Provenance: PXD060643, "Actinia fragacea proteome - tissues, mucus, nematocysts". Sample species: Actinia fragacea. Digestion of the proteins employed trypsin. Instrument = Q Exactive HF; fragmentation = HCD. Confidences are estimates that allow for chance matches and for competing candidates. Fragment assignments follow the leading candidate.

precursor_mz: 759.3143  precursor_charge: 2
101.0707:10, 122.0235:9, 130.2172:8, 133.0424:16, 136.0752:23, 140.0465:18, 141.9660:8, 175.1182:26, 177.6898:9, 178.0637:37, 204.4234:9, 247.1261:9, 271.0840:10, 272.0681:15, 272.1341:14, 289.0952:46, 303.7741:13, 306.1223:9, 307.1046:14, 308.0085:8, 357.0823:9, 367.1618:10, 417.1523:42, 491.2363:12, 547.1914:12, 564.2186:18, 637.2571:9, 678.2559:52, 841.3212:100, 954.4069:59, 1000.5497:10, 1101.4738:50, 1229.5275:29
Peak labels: 841.3212 = y8+; 954.4069 = b8+; 678.2559 = y7+; 1101.4738 = y10+; 289.0952 = b2+; 417.1523 = b3+; 1229.5275 = y11+; 175.1182 = y1+; 136.0752 = Imm-Y; 564.2186 = b4+; 133.0424 = a1+; 272.0681 = b2-NH3+; 272.1341 = y2-H2O+; 547.1914 = b4-NH3+; 101.0707 = Imm-Q; 271.0840 = b2-H2O+
Candidate peptides:
1. C(cam)QQFIYGGC(cam)GGN(deam)R, very low, 35%
Observed mass: 1516.614 Da